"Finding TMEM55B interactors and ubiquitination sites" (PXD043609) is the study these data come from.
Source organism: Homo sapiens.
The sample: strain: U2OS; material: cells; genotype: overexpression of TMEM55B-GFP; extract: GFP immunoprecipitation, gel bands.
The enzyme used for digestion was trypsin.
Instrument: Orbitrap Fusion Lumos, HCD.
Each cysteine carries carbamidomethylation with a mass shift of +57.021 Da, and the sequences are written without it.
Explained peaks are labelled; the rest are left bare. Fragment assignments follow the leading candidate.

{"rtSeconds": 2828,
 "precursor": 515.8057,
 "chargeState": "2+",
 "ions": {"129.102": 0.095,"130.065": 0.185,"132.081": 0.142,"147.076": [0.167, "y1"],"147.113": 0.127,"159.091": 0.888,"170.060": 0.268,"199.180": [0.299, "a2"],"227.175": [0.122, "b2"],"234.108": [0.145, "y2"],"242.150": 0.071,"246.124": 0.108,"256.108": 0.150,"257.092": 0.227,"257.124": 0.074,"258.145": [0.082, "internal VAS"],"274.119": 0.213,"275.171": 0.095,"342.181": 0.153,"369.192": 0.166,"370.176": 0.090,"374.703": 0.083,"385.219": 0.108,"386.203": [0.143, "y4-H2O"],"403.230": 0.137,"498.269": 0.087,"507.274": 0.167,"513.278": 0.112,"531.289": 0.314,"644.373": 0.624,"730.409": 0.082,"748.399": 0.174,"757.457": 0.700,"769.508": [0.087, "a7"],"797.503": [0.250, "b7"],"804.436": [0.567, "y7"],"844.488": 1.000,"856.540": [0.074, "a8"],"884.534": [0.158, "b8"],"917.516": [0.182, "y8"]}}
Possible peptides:
- ILFRPVASQ [probable]
Modified residues: none
Chemical formula: C48H79N13O12
Precursor mass error: -0.3 ppm
Backbone bonds with an ion: 4 of 8
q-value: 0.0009
Protein match: Prohibitin 1 (PHB1, P35232)
Location: 94-102
Organism: Homo sapiens
Precursor neutral mass: 1029.597 Da
Order not shown by the fragments: F3-A7